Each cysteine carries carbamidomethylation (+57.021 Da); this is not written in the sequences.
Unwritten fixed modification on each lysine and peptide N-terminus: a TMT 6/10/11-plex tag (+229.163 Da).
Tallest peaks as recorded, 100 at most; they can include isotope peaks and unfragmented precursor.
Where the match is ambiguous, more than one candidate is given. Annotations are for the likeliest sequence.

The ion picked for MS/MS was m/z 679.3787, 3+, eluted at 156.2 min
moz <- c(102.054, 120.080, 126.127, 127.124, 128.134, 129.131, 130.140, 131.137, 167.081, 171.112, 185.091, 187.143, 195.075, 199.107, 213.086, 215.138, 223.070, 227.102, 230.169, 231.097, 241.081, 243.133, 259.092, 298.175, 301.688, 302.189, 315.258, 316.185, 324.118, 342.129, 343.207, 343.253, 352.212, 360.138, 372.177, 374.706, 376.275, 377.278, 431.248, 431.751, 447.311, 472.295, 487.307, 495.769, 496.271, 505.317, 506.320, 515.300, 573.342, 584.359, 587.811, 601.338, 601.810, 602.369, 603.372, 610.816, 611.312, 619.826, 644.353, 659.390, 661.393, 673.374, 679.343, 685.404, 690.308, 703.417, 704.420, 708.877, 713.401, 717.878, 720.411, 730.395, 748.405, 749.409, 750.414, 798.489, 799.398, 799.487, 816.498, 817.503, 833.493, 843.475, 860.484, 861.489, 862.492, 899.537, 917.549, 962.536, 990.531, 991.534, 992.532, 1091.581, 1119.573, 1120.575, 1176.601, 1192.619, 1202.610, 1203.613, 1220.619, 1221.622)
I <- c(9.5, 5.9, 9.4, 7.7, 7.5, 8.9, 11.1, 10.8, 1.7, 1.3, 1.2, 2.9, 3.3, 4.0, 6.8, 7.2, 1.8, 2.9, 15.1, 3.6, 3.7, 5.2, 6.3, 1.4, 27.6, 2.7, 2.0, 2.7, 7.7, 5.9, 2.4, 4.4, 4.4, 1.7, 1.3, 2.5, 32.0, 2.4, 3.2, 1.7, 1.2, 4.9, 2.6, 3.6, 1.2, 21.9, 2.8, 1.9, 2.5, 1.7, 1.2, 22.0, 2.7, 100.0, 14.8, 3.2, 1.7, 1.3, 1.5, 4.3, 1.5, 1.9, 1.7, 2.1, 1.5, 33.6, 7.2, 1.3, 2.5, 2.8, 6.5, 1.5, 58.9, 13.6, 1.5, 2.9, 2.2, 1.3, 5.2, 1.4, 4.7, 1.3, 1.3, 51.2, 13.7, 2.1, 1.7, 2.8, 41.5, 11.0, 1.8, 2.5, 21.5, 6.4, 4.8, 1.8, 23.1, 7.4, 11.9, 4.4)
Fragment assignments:
* 376.28 = y1 +K
* 505.32 = y2 +E
* 602.37 = y3 +P
* 301.69 = y3^2+
* 703.42 = y4 +T
* 352.21 = y4^2+
* 816.50 = y5 +L
* 917.55 = y6 +T
* 343.25 = b1 +I
* 472.30 = b2 +E
* 601.34 = b3 +E
* 748.41 = b4 +F
* 861.49 = b5 +L
* 990.53 = b6 +E
* 1119.57 = b7 +E
* 1220.62 = b8 +T
* 487.31 = y2-18
* 584.36 = y3-18
* 685.40 = y4-18
* 343.21 = y4-18^2+
* 798.49 = y5-18
* 899.54 = y6-18
* 730.40 = b4-18
* 843.48 = b5-18
* 1202.61 = b8-18
* 315.26 = a1
* 573.34 = a3
* 720.41 = a4
* 833.49 = a5
* 962.54 = a6
* 1091.58 = a7
* 1192.62 = a8
* 673.37 = parent-18^3+
* 171.11 = internal TP-28
* 187.14 = internal TL-28
* 199.11 = internal TP
* 213.09 = internal ET-18
* 215.14 = internal TL
* 227.10 = internal PE
* 231.10 = internal ET
* 241.08 = internal EE-18
* 243.13 = internal LE
* 259.09 = internal EE
* 298.18 = internal TLT-18
* 316.19 = internal TLT
* 342.13 = internal EET-18
* 360.14 = internal EET
* 372.18 = internal LEE
* 102.05 = imm(E)
* 120.08 = imm(F)
* 230.17 = intact tag
* 126.13 = reporter
* 127.12 = reporter
* 128.13 = reporter
* 129.13 = reporter
* 130.14 = reporter
* 131.14 = reporter
* 302.19 = y3^2+ M+1
* 377.28 = y1 M+1
* 506.32 = y2 M+1
* 603.37 = y3 M+1
* 704.42 = y4 M+1
* 749.41 = b4 M+1
* 750.41 = b4 M+2
* 799.49 = y5-18 M+1
* 817.50 = y5 M+1
* 862.49 = b5 M+1
* 991.53 = b6 M+1
* 992.53 = b6 M+2
* 1120.58 = b7 M+1
* 1203.61 = b8-18 M+1
* 1221.62 = b8 M+1
Peptide call: IEEFLEETLTPEK, 0.99
Chemical formula: C87[13C]8H152N16[15N]2O30
Calculated monoisotopic mass: 2035.1131 Da
Error: +0.6 ppm
Share of listed intensity explained: 92%
Bond coverage: 12 of 12
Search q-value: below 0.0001
Observed mass: 2035.114 Da

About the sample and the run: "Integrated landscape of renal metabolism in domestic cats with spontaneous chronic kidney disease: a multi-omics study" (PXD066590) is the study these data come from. Organism: Felis catus. The sample: material: kidney cortex. Digestion of the proteins employed trypsin. Instrument for these spectra: Orbitrap Fusion Lumos.